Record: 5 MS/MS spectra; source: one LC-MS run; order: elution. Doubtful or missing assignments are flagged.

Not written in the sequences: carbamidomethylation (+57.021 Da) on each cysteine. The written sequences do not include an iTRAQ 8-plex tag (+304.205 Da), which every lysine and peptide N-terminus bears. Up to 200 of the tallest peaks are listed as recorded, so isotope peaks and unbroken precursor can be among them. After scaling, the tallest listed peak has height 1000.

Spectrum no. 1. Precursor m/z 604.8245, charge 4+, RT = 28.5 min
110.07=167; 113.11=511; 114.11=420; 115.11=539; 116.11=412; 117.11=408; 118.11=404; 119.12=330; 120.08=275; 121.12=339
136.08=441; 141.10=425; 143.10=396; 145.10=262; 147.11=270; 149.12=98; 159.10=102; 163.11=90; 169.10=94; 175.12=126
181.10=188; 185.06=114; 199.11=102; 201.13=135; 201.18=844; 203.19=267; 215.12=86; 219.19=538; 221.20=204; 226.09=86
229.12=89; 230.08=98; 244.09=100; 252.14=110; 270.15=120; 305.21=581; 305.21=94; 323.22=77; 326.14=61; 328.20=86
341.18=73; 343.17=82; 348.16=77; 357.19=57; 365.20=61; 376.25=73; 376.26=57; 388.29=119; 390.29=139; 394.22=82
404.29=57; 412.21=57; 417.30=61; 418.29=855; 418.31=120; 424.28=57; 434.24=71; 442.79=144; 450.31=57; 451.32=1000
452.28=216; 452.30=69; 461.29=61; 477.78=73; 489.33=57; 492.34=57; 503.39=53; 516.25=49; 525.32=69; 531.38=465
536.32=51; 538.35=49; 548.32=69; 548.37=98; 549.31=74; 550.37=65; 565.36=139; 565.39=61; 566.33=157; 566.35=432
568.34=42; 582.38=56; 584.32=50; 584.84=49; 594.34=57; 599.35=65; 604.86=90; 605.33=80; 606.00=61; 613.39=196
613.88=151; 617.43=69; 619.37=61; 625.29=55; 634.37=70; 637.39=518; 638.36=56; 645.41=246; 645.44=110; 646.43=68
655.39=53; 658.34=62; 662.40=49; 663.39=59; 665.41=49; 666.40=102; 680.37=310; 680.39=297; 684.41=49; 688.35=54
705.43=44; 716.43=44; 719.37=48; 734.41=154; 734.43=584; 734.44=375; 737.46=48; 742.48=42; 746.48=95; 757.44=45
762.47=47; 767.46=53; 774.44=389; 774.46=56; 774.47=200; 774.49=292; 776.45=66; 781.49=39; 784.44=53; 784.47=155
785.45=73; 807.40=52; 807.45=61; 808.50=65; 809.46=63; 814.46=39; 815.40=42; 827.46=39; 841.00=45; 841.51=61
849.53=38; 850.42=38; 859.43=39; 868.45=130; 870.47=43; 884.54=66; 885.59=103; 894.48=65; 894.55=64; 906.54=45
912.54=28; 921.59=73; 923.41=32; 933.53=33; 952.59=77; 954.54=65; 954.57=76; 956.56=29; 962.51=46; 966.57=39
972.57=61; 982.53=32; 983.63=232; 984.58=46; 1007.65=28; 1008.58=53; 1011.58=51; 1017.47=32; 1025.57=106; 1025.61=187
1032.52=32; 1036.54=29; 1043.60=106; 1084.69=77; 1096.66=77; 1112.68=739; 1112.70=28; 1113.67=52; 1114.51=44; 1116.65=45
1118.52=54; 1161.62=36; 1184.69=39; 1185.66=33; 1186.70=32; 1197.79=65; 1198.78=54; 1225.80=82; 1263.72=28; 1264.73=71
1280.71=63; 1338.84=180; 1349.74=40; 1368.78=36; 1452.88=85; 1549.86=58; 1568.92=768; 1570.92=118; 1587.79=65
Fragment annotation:
451.32: y1 +K
566.35: y2 +N[Deamidated]
680.39: y3 +N
868.45: y5 +GM
516.25: y6²⁺ +Y
418.29: b1 +I
531.38: b2 +I
645.41: b3 +N
774.47: b4 +E
972.57: b6 +PT
1043.60: b7 +A
1185.66: b9 +AA
549.31: y2-NH3
757.44: b4-NH3
954.57: b6-H2O
1025.61: b7-H2O
1368.78: b11-NH3
390.29: a1
503.39: a2
617.43: a3
746.48: a4
252.14: int PTA-H2O
270.15: int PTA
341.18: int PTAA
136.08: imm(Y)
305.21: tag ion
113.11: tag reporter
114.11: tag reporter
115.11: tag reporter
116.11: tag reporter
117.11: tag reporter
118.11: tag reporter
119.12: tag reporter
121.12: tag reporter
Interpretation: IINEPTAAALSYGMNN[Deamidated]K
Conf.: 0.75
Lower-ranked matches: IINEPTAAALSYGMN[Deamidated]NK [0.20]

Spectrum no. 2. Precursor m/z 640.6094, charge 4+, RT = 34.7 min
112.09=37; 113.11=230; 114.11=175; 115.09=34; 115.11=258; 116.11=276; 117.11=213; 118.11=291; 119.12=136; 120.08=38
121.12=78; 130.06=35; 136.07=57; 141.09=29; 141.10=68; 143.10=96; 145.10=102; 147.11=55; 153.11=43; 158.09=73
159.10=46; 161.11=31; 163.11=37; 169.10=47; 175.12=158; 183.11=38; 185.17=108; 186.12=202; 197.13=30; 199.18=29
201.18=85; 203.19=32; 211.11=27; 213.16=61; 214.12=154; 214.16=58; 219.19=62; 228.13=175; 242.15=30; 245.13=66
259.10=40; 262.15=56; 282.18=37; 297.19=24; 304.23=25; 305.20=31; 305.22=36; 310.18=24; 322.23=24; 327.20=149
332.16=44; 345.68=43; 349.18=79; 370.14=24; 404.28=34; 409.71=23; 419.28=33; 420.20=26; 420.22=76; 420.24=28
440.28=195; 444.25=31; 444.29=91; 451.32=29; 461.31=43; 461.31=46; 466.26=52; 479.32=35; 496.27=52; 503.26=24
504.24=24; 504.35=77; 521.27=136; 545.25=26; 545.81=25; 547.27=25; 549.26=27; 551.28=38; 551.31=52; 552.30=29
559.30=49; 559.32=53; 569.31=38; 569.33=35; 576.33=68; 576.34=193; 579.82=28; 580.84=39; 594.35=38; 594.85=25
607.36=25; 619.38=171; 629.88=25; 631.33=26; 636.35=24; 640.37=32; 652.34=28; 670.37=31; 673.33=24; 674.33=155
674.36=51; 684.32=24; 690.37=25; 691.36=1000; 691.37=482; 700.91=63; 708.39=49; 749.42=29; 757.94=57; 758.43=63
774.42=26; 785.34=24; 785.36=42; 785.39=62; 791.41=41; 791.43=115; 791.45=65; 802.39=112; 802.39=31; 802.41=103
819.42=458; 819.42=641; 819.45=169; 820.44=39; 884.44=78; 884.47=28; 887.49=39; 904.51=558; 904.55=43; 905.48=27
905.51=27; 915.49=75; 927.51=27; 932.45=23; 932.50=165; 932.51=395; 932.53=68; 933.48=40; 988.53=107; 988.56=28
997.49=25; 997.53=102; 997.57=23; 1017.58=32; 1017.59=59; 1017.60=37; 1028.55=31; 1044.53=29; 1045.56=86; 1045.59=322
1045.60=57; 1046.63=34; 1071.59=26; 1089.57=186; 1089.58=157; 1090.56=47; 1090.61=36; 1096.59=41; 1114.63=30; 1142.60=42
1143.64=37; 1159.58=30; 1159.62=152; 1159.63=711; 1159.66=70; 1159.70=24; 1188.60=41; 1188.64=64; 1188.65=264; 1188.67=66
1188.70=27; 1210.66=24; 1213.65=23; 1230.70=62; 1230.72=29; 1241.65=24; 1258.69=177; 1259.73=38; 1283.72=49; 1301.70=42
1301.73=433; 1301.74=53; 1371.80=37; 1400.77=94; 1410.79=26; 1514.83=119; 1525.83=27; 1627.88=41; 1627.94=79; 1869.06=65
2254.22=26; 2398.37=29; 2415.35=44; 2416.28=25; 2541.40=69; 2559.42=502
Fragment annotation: nothing assigned
Interpretation: unknown

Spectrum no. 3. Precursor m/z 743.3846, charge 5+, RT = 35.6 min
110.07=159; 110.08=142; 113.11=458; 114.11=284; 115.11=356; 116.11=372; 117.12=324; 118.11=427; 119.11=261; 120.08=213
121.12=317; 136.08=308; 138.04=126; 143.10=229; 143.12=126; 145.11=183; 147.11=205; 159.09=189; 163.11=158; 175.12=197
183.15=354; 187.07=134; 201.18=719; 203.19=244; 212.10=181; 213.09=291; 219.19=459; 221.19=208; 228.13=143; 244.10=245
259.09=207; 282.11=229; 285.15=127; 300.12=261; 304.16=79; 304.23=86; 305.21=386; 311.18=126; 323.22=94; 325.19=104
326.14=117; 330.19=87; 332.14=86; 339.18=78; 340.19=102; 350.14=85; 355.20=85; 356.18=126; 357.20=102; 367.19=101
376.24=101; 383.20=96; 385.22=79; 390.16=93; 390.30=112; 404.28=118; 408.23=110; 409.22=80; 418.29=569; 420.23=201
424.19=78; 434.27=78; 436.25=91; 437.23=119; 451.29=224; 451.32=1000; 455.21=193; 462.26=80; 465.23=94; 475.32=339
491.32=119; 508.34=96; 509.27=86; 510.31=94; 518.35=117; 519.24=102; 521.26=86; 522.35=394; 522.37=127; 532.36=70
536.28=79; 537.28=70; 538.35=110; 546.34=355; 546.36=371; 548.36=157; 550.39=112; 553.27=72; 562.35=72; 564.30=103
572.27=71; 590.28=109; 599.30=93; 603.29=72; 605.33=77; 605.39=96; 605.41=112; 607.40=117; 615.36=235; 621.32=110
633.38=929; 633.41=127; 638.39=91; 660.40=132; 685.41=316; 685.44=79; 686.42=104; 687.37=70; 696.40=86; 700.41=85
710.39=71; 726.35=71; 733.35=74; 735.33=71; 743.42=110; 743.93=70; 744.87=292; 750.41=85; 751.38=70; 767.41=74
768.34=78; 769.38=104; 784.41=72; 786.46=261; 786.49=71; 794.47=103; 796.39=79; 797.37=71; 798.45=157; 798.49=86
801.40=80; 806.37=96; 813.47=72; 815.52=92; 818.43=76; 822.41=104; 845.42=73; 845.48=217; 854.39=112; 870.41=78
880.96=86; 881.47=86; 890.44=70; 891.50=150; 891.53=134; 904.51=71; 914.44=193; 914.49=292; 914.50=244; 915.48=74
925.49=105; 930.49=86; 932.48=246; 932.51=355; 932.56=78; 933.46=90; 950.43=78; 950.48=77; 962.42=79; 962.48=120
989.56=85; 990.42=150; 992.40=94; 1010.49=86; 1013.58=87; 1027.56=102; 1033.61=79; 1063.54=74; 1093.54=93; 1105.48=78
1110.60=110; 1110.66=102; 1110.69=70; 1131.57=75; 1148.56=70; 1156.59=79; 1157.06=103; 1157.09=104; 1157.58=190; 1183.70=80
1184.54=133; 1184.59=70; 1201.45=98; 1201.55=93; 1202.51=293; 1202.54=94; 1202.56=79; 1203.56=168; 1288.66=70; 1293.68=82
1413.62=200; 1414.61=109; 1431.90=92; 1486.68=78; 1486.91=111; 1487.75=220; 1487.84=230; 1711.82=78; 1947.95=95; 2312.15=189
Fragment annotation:
451.32: y1 +K
522.35: y2 +A
685.41: y3 +Y
786.46: y4 +T
1013.58: y6 +NL
1110.66: y7 +P
2312.15: y18
1156.59: y18²⁺
418.29: b1 +L
475.32: b2 +G
546.36: b3 +A
633.38: b4 +S
845.48: b6 +PD
932.51: b7 +S
1288.66: b11
385.22: y4-NH3²⁺
818.43: y12-H2O²⁺
914.49: b7-H2O
1027.56: b8-H2O
390.30: a1
518.35: a3
605.39: a4
282.11: int SPD-H2O
300.12: int SPD
110.07: imm(H)
136.08: imm(Y)
305.21: tag ion
113.11: tag reporter
114.11: tag reporter
115.11: tag reporter
116.11: tag reporter
117.12: tag reporter
118.11: tag reporter
119.11: tag reporter
915.48: b7-H2O isotope
1157.09: y18²⁺ isotope
1157.58: y18²⁺ 2nd isotope
Interpretation: LGASPDSIAN[Deamidated]GIPLEDFGHGHPDPNLTYAK
Conf.: 0.75
Lower-ranked matches: LGASPDSIANGIPLEDFGHGHPDPNLTYAK with an M+1 precursor [0.15]

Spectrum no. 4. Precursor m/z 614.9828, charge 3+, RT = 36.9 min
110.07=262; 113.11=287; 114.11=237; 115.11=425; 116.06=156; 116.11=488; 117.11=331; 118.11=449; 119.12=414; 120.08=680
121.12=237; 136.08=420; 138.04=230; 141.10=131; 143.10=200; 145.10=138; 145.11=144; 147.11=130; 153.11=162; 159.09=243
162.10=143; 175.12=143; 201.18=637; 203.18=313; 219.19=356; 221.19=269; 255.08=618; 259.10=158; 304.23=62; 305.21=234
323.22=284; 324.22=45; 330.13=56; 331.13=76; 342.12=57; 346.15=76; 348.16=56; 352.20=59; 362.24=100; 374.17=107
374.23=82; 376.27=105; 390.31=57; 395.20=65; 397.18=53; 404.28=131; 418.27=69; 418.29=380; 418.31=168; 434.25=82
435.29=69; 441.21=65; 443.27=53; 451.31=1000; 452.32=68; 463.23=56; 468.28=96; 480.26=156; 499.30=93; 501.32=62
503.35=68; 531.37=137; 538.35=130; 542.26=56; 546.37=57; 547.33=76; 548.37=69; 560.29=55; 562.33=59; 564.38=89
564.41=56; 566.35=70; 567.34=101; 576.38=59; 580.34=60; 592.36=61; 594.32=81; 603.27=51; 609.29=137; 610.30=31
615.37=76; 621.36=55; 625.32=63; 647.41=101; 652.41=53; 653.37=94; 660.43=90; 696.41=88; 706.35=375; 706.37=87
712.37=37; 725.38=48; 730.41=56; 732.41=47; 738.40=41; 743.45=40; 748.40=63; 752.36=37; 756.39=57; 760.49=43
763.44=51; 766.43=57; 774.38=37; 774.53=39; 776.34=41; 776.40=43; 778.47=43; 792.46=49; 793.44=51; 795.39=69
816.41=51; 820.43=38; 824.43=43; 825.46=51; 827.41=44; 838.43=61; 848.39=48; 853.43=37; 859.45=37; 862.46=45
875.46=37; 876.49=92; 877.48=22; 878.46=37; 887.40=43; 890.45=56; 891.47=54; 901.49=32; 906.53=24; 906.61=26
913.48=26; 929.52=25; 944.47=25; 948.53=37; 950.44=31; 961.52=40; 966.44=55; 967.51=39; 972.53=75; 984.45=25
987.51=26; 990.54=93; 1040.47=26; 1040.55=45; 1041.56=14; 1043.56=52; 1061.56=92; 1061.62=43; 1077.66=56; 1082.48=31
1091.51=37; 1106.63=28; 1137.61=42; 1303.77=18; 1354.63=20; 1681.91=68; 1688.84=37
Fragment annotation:
175.12: y1 +R
480.26: y4 +FTG
609.29: y5 +E
706.35: y6 +P
1082.48: y9 +N[Deamidated]NF
418.29: b1 +L
531.37: b2 +L
660.43: b3 +E
876.49: b5 +TN[Deamidated]
990.54: b6 +N
1137.61: b7 +F
463.23: y4-NH3
950.44: y8-NH3
743.45: b4-H2O
859.45: b5-NH3
972.53: b6-H2O
390.31: a1
305.21: tag ion
113.11: tag reporter
114.11: tag reporter
115.11: tag reporter
116.11: tag reporter
117.11: tag reporter
118.11: tag reporter
119.12: tag reporter
121.12: tag reporter
610.30: y5 isotope
Interpretation: LLETN[Deamidated]NFPEFTGR
Conf.: 0.80
Lower-ranked matches: LLETNN[Deamidated]FPEFTGR [0.05]

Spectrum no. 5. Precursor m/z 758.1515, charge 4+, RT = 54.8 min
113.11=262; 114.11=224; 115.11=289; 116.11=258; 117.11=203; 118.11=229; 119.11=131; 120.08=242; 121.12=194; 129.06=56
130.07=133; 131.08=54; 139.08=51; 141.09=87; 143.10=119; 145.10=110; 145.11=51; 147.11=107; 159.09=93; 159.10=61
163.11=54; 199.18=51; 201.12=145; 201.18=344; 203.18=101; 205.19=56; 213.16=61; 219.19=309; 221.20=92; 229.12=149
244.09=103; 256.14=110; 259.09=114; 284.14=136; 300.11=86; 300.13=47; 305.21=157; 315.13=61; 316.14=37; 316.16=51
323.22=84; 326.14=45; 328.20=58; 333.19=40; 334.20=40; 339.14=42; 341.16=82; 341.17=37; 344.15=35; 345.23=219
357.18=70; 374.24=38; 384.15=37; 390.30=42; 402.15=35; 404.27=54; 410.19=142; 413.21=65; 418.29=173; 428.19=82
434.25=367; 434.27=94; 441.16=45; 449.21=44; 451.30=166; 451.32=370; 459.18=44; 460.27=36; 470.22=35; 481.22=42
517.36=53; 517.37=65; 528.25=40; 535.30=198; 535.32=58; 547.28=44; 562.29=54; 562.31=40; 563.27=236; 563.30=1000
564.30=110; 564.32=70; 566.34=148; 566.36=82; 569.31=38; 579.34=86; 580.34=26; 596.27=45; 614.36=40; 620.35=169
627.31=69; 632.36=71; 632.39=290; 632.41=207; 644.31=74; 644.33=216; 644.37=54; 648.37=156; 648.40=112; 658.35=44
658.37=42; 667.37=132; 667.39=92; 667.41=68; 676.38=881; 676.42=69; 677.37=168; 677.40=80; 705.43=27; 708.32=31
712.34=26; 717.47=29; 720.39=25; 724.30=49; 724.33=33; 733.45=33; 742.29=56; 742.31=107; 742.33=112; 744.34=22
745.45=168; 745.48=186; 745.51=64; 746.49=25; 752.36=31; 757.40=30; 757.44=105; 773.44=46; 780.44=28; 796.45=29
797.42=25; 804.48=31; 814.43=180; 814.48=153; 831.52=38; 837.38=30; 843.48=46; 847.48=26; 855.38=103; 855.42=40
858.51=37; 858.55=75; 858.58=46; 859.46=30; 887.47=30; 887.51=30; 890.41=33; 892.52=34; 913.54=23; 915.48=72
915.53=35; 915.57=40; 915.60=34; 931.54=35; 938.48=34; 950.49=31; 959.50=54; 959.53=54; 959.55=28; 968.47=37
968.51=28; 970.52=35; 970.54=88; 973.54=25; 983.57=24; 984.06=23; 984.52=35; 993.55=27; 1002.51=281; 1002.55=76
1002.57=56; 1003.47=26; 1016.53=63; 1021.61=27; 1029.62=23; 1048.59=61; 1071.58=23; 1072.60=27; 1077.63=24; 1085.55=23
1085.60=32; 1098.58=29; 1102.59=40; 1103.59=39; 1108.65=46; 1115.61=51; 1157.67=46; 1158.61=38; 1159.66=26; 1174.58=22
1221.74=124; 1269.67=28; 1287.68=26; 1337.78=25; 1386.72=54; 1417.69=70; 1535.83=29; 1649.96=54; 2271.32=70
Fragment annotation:
451.32: y1 +K
566.34: y2 +D
667.39: y3 +T
334.20: y3²⁺
913.54: y5 +VF
970.54: y6 +G
1071.58: y7 +T
1158.61: y8 +S
1287.68: y9 +E
644.33: y9²⁺
1386.72: y10 +V
434.25: b1 +E
563.30: b2 +E
676.38: b3 +I
773.44: b4 +P
959.53: b5 +W
1016.53: b6 +G
1174.58: b8 +SA
1417.69: b11 +GAD
796.45: y4-H2O
797.42: y4-NH3
1269.67: y9-H2O
658.37: b3-H2O
1085.55: b7-H2O
535.30: a2
244.09: int GAD
357.18: int GADI
159.09: imm(W)
113.11: tag reporter
114.11: tag reporter
115.11: tag reporter
116.11: tag reporter
117.11: tag reporter
118.11: tag reporter
119.11: tag reporter
121.12: tag reporter
564.30: b2 isotope
Interpretation: EEIPWGSAGADIIVESTGVFTDK
Conf.: 0.99
Molecular formula: C122[13C]14H213N31[15N]2O44
Peptide ends: one end was not made by the enzyme
Order taken from the database: S7-A8, G9-D11, V19-F20

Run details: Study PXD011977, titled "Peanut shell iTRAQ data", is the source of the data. The analysed material came from Arachis hypogaea. Recorded for this sample: run type: fraction series; material: shell; extract: high-pH reversed-phase peptide fraction; itraq channels: mixed treatment conditions. Peptides were generated by digestion with trypsin. Data were collected on TripleTOF 5600.